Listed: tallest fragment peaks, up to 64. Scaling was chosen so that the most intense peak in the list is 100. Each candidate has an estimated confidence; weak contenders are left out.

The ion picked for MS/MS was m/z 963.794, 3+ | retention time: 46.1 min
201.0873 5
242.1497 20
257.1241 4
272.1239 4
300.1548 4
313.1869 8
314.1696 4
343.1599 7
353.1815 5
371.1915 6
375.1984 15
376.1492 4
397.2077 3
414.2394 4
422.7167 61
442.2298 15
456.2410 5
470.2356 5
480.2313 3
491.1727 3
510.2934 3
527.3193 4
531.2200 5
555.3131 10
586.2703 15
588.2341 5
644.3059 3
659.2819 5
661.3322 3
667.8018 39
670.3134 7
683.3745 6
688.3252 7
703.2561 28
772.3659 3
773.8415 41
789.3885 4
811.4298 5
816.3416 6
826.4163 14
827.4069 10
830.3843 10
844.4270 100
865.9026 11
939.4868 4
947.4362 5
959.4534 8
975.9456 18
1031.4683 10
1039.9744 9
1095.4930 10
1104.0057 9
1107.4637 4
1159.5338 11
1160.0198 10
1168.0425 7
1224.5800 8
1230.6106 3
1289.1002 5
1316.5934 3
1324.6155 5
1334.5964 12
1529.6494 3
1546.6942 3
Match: AAVAELQQQGYALPDYPDDPRTDAER (99%)
Elemental formula: C124H189N35O45
Share of listed intensity explained: 87%
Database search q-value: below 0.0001
Protein's organism: Frankia alni
Identified fragments: {"375.1984": "y3", "844.4270": "y7", "422.7167": "y7 2+", "959.4534": "y8", "480.2313": "y8 2+", "586.2703": "y10 2+", "1334.5964": "y11", "667.8018": "y11 2+", "773.8415": "y13 2+", "830.3843": "y14 2+", "865.9026": "y15 2+", "947.4362": "y16 2+", "975.9456": "y17 2+", "1039.9744": "y18 2+", "1104.0057": "y19 2+", "1168.0425": "y20 2+", "1224.5800": "y21 2+", "1289.1002": "y22 2+", "1324.6155": "y23 2+", "242.1497": "b3", "313.1869": "b4", "442.2298": "b5", "555.3131": "b6", "683.3745": "b7", "811.4298": "b8", "939.4868": "b9", "1230.6106": "b12", "826.4163": "y7-H2O", "827.4069": "y7-NH3", "1316.5934": "y11-H2O", "1529.6494": "y13-NH3", "1031.4683": "y18-NH3 2+", "1095.4930": "y19-NH3 2+", "527.3193": "a6", "201.0873": "int AE", "257.1241": "int QQ", "300.1548": "int VAE", "314.1696": "int AEL", "353.1815": "int ELQ-H2O", "371.1915": "int ELQ", "376.1492": "int PDY", "397.2077": "int ALPD", "470.2356": "int DPRT", "588.2341": "int PDYPD", "670.3134": "int PRTDAE", "703.2561": "int PDYPDD"}

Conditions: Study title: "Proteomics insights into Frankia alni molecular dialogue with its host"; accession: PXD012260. Sample: Frankia alni ACN14a. Sample conditions: strain: ACN14a. Protease: trypsin. The instrument in this experiment was Q Exactive.